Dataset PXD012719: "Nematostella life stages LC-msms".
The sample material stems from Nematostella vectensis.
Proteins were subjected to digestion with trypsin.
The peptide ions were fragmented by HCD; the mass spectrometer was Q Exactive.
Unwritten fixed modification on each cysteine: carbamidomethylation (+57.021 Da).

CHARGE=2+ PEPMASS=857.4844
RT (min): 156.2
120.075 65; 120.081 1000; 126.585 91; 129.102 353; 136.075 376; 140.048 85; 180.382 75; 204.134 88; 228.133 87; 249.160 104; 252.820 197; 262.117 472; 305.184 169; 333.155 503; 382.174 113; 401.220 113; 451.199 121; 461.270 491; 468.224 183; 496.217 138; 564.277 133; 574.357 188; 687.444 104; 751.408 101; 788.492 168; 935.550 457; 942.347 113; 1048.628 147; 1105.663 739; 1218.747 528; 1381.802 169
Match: GGFAYLGLFTLLGVTGK (99%)
Backbone bonds with an ion: 12 of 16 | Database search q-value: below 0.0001 | Protein match: Glutathione S-transferase 3, mitochondrial (NEMVEDRAFT_v1g240887, A7RV33)
Fragment assignments:
120.075 65 = ?; 120.081 1000 = immonium F; 126.585 91 = ?; 129.102 353 = y1-H2O; 136.075 376 = immonium Y; 140.048 85 = ?; 180.382 75 = ?; 204.134 88 = y2; 228.133 87 = ?; 249.160 104 = ?; 252.820 197 = ?; 262.117 472 = b3; 305.184 169 = y3; 333.155 503 = b4; 382.174 113 = int FAY; 401.220 113 = ?; 451.199 121 = ?; 461.270 491 = y5; 468.224 183 = a5; 496.217 138 = b5; 564.277 133 = ?; 574.357 188 = y6; 687.444 104 = y7; 751.408 101 = ?; 788.492 168 = y8; 935.550 457 = y9; 942.347 113 = ?; 1048.628 147 = y10; 1105.663 739 = y11; 1218.747 528 = y12; 1381.802 169 = y13